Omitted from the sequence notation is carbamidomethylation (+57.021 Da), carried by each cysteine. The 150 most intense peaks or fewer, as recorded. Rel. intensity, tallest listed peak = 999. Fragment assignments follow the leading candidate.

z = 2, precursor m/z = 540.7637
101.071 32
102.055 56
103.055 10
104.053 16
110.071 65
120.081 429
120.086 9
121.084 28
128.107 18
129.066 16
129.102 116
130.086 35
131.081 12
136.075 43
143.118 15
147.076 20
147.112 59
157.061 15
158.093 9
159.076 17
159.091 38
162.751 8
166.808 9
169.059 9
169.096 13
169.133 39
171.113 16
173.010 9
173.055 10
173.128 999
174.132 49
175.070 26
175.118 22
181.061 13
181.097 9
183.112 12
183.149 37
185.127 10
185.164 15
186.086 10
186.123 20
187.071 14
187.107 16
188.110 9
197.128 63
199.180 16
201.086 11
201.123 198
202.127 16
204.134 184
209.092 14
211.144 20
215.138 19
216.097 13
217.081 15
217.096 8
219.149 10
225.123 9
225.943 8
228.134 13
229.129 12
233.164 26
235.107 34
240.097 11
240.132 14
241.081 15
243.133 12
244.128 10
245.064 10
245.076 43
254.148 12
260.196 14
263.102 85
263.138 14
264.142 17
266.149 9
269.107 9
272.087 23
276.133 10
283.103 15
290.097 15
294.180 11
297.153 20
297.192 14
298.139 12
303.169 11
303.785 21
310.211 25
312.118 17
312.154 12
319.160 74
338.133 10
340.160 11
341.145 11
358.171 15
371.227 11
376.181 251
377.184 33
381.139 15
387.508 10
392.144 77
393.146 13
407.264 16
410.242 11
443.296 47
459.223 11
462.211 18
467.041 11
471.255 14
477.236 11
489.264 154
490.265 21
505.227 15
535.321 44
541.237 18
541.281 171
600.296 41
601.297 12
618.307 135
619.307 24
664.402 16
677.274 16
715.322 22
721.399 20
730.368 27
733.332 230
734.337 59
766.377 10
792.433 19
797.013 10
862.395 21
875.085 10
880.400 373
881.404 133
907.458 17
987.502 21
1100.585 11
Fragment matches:
- E immonium, 102.055
- F immonium, 120.081
- F immonium isotope, 121.084
- y1-H2O, 129.102
- y1-NH3, 130.086
- IG-CO internal, 143.118
- y1, 147.112
- IG internal, 171.113
- GD internal, 173.055
- a2, 173.128
- a2 isotope, 174.132
- b2-H2O, 183.112
- y2-H2O, 186.123
- y2-NH3, 187.107
- b2, 201.123
- b2 isotope, 202.127
- y2, 204.134
- EI-CO internal, 215.138
- DE-CO internal, 217.081
- EI-H2O internal, 225.123
- FD-CO internal, 235.107
- EI internal, 243.133
- DE internal, 245.076
- FD internal, 263.102
- y3, 319.160
- y4-H2O, 358.171
- y4, 376.181
- y4 isotope, 377.184
- FDE internal, 392.144
- FDE internal isotope, 393.146
- y5-H2O, 471.255
- y5, 489.264
- y5 isotope, 490.265
- LFDE internal, 505.227
- y6-H2O, 600.296
- y6-H2O isotope, 601.297
- y6, 618.307
- y6 isotope, 619.307
- y7-H2O, 715.322
- y7, 733.332
- y7 isotope, 734.337
- y8-H2O, 862.395
- y8, 880.400
- y8 isotope, 881.404
Proposed peptide: SLFDEIGDGK, probability 99%
PTMs: none | Elemental formula: C47H73N11O18 | Calculated mass: 1079.5135 Da | Precursor error: -0.6 ppm | Bonds covered: 8 of 9 | Neutral mass: 1079.513 Da | Peptide ends: one end was not made by the enzyme | Order taken from the database: S1-L2

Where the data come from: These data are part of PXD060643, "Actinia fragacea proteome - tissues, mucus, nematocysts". Species sampled: Actinia fragacea. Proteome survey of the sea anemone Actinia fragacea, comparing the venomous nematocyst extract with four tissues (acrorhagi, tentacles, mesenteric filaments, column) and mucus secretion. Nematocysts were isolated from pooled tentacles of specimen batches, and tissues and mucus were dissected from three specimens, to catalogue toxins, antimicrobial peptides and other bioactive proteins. Sample details: extract: SDT buffer protein extract, trypsin digest. Protease used: trypsin. Peptides were fragmented with HCD and the spectra were recorded on Q Exactive HF.